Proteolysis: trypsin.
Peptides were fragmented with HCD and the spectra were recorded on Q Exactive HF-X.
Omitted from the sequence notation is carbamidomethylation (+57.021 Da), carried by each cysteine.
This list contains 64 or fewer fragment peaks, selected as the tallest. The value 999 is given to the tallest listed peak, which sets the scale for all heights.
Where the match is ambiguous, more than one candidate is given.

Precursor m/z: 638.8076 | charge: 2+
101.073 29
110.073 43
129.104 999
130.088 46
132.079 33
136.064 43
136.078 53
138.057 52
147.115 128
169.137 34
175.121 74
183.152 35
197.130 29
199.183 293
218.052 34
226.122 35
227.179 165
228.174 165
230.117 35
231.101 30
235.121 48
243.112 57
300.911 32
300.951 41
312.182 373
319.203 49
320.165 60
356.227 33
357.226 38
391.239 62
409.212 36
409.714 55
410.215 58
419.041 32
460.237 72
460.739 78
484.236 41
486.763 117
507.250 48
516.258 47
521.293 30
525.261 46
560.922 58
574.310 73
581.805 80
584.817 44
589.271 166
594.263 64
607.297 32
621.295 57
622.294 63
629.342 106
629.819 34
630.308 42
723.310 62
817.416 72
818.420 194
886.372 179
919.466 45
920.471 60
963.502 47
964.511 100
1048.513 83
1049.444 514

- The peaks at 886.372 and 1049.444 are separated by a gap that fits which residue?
  A gap of 163.072 fits tyrosine (Y), residue mass 163.063.

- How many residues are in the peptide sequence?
  10 residues in total.

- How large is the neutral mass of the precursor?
  By the relation M = (m/z − 1.00728) × 2, M is 1275.601 Da.

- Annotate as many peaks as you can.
  129.10	y1-H2O+
130.09	y1-NH3+
136.08	immonium Y
147.12	y1+
228.17	b2+
319.20	y3+
391.24	b3+
589.27	y9++
594.26	y5+
723.31	y6+
886.37	y7+
1049.44	y8+

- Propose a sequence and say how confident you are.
  VKYYECDATK - 99%

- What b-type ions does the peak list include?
  b2 and b3.

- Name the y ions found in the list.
  y1, y3, y5, y6, y7, y8 and y9.

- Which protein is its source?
  Thioesterase (MX635_13015, A0AAW8RDX0, Carnobacterium divergens), residues 12 to 21; number of other genes with the same peptide: 1.

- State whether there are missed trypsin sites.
  Yes; the enzyme missed 1, after K2.